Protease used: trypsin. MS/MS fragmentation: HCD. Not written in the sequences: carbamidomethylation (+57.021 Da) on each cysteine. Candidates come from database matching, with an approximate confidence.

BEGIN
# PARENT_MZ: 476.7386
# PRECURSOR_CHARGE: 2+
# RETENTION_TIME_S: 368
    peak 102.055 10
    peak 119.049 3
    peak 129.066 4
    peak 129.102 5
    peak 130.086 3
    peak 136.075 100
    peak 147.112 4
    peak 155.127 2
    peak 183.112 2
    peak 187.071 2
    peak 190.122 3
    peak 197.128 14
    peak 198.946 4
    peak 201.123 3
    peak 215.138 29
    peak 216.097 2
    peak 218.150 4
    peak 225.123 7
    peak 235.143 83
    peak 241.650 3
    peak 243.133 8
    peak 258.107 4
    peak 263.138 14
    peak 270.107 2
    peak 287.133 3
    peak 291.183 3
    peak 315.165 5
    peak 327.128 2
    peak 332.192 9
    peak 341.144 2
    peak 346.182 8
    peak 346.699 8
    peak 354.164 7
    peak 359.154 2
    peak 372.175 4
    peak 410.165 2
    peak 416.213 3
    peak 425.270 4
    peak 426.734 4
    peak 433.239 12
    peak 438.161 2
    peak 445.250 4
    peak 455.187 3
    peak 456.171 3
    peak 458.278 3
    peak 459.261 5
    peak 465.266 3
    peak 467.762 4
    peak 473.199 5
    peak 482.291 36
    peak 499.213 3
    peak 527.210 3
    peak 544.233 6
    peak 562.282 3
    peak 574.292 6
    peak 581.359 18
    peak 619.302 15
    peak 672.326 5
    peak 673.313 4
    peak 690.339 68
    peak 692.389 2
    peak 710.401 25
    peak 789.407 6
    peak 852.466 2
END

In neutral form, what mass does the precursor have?
M = (m/z − 1.00728) × 2 = 951.463 Da.

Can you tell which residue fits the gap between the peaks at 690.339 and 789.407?
Here the gap is 99.068, a match for valine (V) with its residue mass of 99.068.

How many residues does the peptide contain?
Residues: 9.

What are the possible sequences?
YVAGETNAK (99%)

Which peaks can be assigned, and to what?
{"imm Y": 136.075, "a2": 235.143, "y7": 690.339, "y6": 619.302, "b2": 263.138, "y4": 433.239, "imm E": 102.055, "y3": 332.192, "y8": 789.407, "y3-17": 315.165, "y7-18": 672.326, "y1-18": 129.102, "int AG": 129.066, "y1": 147.112, "y7-17": 673.313, "int AGE": 258.107, "y2": 218.150, "y2-17": 201.123, "int TNA": 287.133, "y5": 562.282, "y1-17": 130.086, "y4-17": 416.213, "int AGET": 359.154, "int TN": 216.097, "int GE": 187.071}

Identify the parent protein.
Protein FAM114A2 (FAM114A2, Q9NRY5), residues 132 to 140.